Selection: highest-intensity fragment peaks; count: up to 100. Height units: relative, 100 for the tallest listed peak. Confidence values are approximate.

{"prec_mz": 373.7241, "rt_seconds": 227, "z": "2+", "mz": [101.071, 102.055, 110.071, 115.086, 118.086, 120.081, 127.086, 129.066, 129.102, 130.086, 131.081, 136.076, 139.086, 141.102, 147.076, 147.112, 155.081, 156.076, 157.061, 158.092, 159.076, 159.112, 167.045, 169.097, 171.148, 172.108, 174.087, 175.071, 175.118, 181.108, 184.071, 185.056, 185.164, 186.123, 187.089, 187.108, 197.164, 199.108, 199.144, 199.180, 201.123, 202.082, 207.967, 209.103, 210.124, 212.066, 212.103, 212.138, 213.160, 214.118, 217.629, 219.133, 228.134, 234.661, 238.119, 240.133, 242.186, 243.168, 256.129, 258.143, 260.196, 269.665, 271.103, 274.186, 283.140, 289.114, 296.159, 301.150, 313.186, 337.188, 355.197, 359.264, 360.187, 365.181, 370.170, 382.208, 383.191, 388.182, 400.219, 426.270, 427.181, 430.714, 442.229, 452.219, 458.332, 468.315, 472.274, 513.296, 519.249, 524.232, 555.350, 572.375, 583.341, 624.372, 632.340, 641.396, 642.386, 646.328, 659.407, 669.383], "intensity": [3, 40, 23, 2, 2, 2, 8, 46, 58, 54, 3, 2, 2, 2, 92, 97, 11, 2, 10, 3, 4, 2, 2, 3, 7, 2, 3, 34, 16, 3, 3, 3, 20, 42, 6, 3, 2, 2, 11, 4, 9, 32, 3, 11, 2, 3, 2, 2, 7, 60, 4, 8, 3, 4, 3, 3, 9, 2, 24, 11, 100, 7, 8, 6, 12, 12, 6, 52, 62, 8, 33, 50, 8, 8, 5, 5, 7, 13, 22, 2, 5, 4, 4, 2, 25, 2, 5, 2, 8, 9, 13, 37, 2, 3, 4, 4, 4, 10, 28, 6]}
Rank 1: SSNVVLK (leaning); SSNVVIK (doubtful)
Leucine and isoleucine cannot be told apart here.
Precursor neutral mass: 745.434 Da
Matched peaks (first sequence):
  129.102 y1-H2O
  130.086 y1-NH3
  147.076 a2
  147.112 y1
  157.061 b2-H2O
  171.148 int. VV-CO
  174.087 int. SN-CO
  175.071 b2
  184.071 int. SN-H2O
  185.164 int. VL-CO
  186.123 int. NV-CO
  199.144 int. VV
  202.082 int. SN
  213.160 int. VL
  214.118 int. NV
  242.186 y2-H2O
  243.168 y2-NH3
  260.196 y2
  271.103 b3-H2O
  283.140 int. SNV-H2O
  289.114 b3
  301.150 int. SNV
  313.186 int. NVV
  359.264 y3
  360.187 a4
  370.170 b4-H2O
  388.182 b4
  400.219 int. SNVV
  426.270 int. NVVL
  458.332 y4
  555.350 y5-NH3
  572.375 y5
  641.396 y6-H2O
  642.386 y6-NH3
  659.407 y6

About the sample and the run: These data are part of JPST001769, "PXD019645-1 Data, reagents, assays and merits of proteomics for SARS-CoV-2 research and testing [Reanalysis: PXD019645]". Enzymatic digestion was performed using trypsin. What were the spectra measured on? Orbitrap Fusion Lumos.